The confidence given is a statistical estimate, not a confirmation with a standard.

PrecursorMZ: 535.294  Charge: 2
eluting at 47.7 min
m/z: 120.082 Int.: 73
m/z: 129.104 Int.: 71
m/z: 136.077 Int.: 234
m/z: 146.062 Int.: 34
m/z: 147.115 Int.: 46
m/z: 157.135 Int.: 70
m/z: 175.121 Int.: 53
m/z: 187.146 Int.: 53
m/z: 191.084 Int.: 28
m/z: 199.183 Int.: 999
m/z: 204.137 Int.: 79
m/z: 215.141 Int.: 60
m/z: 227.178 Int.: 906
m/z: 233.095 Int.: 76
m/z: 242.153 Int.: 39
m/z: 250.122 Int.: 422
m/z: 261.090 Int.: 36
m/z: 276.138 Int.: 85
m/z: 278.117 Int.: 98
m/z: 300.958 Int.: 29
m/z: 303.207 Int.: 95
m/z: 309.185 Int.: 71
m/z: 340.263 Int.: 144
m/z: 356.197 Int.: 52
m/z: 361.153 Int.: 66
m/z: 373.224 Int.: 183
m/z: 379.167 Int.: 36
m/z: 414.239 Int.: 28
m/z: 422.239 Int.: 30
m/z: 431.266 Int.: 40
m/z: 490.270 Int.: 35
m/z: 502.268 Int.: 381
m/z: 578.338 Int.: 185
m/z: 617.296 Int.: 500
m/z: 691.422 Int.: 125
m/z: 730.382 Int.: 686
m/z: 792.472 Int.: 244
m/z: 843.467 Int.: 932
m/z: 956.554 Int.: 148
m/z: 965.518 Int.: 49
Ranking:
* NYTIFQVGK, 99%
Elemental formula: C50H76N12O14 | Monoisotopic mass: 1068.5604 Da | Intensity explained: 25% | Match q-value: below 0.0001 | Observed mass: 1068.573 Da | Stretches of unproven order: N1-Y2
Ions assigned: 120.082 is imm. F; 129.104 is y1-H2O; 136.077 is imm. Y; 147.115 is y1; 204.137 is y2; 250.122 is a2; 261.090 is b2-NH3; 278.117 is b2; 303.207 is y3; 361.153 is b3-H2O; 379.167 is b3; 414.239 is y4-NH3; 431.266 is y4; 490.270 is int TIFQ; 578.338 is y5; 691.422 is y6; 792.472 is y7
Probably co-isolated: ILILDEPTR [z=2] - 175.121 is y1; 227.178 is b2; 340.263 is b3; 373.224 is y3; 502.268 is y4; 617.296 is y5; 730.382 is y6; 843.467 is y7; 956.554 is y8

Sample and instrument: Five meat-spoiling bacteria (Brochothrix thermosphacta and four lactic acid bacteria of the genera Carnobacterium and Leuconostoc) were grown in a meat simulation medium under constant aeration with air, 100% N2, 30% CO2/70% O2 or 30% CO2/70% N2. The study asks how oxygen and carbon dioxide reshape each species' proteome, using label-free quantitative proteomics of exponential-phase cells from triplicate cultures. Experimental condition: material: bacterial cells; medium: meat simulation medium; time: exponential growth phase. Protein cleavage by trypsin. Instrument used: Q Exactive HF-X. Fragmentation used: HCD.